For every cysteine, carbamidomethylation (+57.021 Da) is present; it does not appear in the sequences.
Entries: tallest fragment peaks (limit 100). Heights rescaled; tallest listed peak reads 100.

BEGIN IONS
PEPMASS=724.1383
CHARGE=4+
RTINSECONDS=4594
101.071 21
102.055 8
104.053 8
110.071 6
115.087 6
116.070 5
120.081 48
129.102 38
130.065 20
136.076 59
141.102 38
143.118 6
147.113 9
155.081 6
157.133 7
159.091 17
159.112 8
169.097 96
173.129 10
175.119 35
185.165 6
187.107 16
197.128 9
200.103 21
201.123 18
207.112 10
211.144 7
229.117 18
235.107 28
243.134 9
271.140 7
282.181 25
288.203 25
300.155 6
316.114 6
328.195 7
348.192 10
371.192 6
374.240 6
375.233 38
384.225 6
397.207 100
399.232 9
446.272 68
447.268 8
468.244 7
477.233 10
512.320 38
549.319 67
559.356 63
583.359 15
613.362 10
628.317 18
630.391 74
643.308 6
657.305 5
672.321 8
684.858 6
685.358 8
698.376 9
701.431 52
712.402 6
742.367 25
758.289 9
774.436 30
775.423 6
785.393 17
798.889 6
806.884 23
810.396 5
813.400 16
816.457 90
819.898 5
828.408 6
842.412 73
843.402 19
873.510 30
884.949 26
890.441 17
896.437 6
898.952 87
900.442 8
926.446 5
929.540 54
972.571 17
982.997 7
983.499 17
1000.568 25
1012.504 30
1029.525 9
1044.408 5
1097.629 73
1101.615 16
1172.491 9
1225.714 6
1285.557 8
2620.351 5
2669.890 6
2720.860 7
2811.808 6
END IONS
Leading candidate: KAQAIADDAQKDLDEALPALDAALASLR
Confidence: 99%
Mods: none
Elemental formula: C124H209N35O44
Monoisotopic mass: 2892.5193 Da
Precursor mass error: +1.7 ppm
Intensity explained: 69%
Bonds covered: 23 of 27
Protein: Dynein axonemal heavy chain 1 (DNAH1, Q9P2D7)
Neutral mass: 2892.524 Da
Residues the ladder does not order: K1-Q3, A9-Q10, K11-D12
Explained peaks: y(1)+ (175.119), y(2)+ (288.203), y(3)+ (375.233), y(4)+ (446.272), y(5)+ (559.356), y(6)+ (630.391), y(7)+ (701.431), y(8)+ (816.457), y(9)+ (929.540), y(10)+ (1000.568), y(11)+ (1097.629), y(11)++ (549.319), b(3)+ (328.195), b(4)+ (399.232), b(5)+ (512.320), b(6)+ (583.359), b(7)+ (698.376), b(8)+ (813.400), b(10)+ (1012.504), b(12)++ (628.317), b(13)++ (684.858), b(14)++ (742.367), b(15)++ (806.884), b(16)++ (842.412), b(17)++ (898.952), b(19)++ (982.997), y(6)-NH3+ (613.362), b(17)-NH3++ (890.441), internal PA-CO (141.102), internal PA (169.097), internal SL-CO (173.129), internal AQ (200.103), internal SL (201.123), internal LP (211.144), internal DL (229.117), internal AQA (271.140), internal ALP (282.181), internal IAD (300.155), internal DEA (316.114), internal AIAD (371.192), internal AQAI (384.225), internal PALD (397.207), internal PALDA (468.244), imm(Q) (101.071), imm(E) (102.055), b(13)++ M+1 (685.358)

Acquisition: The sample was prepared from Homo sapiens. Conditions of this sample: material: ejaculated spermatozoa. The enzyme used for digestion was trypsin. Peptides were fragmented with HCD.